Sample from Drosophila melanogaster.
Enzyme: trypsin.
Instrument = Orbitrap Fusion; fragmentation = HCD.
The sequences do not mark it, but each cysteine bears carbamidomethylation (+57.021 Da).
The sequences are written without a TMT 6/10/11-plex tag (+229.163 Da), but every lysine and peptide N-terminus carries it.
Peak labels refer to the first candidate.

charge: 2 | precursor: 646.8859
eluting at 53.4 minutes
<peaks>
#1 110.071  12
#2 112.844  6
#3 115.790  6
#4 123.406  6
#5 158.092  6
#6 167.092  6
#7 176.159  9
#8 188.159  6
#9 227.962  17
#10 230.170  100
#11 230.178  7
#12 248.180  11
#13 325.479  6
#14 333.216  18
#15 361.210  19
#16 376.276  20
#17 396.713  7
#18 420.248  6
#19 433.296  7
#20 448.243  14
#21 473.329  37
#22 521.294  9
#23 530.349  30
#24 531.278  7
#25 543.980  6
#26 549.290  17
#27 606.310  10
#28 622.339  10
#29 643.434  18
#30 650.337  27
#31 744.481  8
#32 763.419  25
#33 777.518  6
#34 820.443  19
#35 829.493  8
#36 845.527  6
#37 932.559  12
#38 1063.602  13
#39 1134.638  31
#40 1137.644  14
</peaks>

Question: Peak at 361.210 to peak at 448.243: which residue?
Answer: The match is serine (S): gap 87.033, residue mass 87.032.

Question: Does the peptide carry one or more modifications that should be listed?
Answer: No.

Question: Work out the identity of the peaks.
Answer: 376.276 -> y1 +K, 473.329 -> y2 +P, 530.349 -> y3 +G, 643.434 -> y4 +L, 744.481 -> y5 +T, 845.527 -> y6 +T, 932.559 -> y7 +S, 361.210 -> b1 +M, 448.243 -> b2 +S, 549.290 -> b3 +T, 650.337 -> b4 +T, 763.419 -> b5 +L, 820.443 -> b6 +G, 531.278 -> b3-H2O, 333.216 -> a1, 420.248 -> a2, 521.294 -> a3, 622.339 -> a4, 230.170 -> tag ion

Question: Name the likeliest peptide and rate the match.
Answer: MSTTLGPK 99%

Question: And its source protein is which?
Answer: Origin recognition complex subunit 5 (Orc5, Q24169), residues 371 to 378.

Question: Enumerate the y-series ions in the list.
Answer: y1, y2, y3, y4, y5, y6 and y7.

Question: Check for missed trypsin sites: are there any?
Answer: It has none.

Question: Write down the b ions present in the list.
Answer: b1, b2, b3, b4, b5 and b6.